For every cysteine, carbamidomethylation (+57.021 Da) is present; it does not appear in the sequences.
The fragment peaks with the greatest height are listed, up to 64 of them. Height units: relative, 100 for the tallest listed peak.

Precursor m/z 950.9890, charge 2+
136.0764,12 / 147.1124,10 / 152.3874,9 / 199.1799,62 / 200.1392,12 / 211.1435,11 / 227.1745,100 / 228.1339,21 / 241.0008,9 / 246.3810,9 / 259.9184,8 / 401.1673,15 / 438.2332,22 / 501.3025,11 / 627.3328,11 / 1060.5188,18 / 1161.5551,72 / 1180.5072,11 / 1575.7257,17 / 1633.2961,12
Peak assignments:
  147.1124 y1
  438.2332 y3
  1060.5188 y8
  1161.5551 y9
  1575.7257 y13
  227.1745 b2
  627.3328 b6
  199.1799 a2
  401.1673 internal VGED
  136.0764 imm Y
Top candidate: ILVGEDITFTCTIYQK
Certainty: 90%
PTMs: only the fixed ones | Elemental formula: C86H137N19O27S | Precursor error: -0.9 ppm | Explained intensity: 75% | Bond coverage: 7 of 15 | Order not shown by the fragments: G4-D6, F9-I13, Y14-Q15

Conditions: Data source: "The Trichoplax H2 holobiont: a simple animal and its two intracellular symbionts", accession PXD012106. The biological material was derived from Trichoplax sp. H2. Sample details: material: whole animals. Proteins were cut into peptides with trypsin. MS instrument: Q Exactive | fragmentation: HCD.